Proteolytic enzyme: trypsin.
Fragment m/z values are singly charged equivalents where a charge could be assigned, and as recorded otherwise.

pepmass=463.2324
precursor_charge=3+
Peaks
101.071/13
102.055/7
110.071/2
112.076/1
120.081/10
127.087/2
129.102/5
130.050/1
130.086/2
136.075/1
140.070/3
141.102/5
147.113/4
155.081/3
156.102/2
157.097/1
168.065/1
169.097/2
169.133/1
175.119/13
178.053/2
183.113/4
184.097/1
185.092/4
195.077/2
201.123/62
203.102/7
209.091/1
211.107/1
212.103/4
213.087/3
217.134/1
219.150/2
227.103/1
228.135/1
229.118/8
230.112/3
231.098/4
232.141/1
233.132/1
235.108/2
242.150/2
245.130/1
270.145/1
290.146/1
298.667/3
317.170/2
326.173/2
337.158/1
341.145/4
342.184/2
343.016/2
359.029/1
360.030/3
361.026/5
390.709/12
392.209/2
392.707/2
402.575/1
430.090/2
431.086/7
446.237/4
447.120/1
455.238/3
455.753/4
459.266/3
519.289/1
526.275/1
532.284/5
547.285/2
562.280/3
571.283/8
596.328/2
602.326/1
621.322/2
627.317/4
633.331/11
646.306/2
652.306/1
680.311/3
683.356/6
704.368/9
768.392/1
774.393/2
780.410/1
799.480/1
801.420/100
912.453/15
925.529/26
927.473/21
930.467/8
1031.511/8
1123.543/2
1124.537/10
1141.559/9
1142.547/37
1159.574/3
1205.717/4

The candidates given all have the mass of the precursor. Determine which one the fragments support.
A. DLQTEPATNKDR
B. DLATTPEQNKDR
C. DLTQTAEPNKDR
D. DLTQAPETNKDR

Choice A (DLQTEPATNKDR). b and y ions that find a matching peak: 11 for A, 5 for B, 6 for C and 8 for D.

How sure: 0.99
Peak identities:
101.071  imm. Q
102.055  imm. E
141.102  int(PA-CO)
169.097  int(PA)
175.119  y1+
201.123  a2+
203.102  int(TE-CO)
209.091  int(EP-H2O)
211.107  b2-H2O+
212.103  int(QT-H2O)
213.087  int(TE-H2O)
227.103  int(EP)
229.118  b2+
230.112  int(QT)
231.098  int(TE)
242.150  int(LQ)
270.145  int(PAT)
290.146  y2+
317.170  y5++
392.209  y7-H2O++
532.284  y4+
571.283  y10-H2O++
633.331  y5+
704.368  y6+
801.420  y7+
912.453  y8-H2O+
930.467  y8+
1031.511  y9+
1141.559  y10-H2O+
1142.547  y10-NH3+
1159.574  y10+